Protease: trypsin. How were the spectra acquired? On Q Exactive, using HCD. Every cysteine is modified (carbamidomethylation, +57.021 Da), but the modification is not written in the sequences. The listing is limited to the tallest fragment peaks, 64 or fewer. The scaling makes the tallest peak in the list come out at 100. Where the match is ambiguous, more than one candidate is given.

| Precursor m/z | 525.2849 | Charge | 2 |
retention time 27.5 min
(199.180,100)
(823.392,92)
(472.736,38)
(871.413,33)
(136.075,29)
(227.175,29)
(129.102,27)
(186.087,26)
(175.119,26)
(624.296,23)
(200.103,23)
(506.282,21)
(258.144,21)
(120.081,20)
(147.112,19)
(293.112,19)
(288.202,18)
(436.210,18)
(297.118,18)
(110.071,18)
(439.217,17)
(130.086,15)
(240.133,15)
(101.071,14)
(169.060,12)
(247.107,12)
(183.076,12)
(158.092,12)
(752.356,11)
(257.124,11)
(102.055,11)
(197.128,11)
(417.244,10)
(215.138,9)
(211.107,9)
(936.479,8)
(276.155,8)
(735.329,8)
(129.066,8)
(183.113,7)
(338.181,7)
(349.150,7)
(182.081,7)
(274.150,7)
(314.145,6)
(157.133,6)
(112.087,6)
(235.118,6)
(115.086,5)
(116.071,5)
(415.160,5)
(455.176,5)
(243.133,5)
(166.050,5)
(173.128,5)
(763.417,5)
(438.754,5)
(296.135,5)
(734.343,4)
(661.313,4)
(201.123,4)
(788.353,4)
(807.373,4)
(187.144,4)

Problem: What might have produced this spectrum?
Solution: IIAQGQYEK - confident

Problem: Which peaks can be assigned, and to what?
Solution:
  101.071 imm. Q
  102.055 imm. E
  129.102 y1-H2O
  130.086 y1-NH3
  136.075 imm. Y
  147.112 y1
  158.092 internal QG-CO
  186.087 internal QG
  199.180 a2
  200.103 internal AQ
  227.175 b2
  257.124 internal AQG
  258.144 y2-H2O
  276.155 y2
  293.112 internal YE
  314.145 internal QGQ
  349.150 internal GQY
  439.217 y3
  624.296 y5
  734.343 y6-H2O
  735.329 y6-NH3
  752.356 y6
  823.392 y7
  936.479 y8

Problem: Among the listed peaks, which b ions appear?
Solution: b2.

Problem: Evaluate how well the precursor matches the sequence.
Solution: m/z (calc) = 525.2849; error = -0.1 ppm.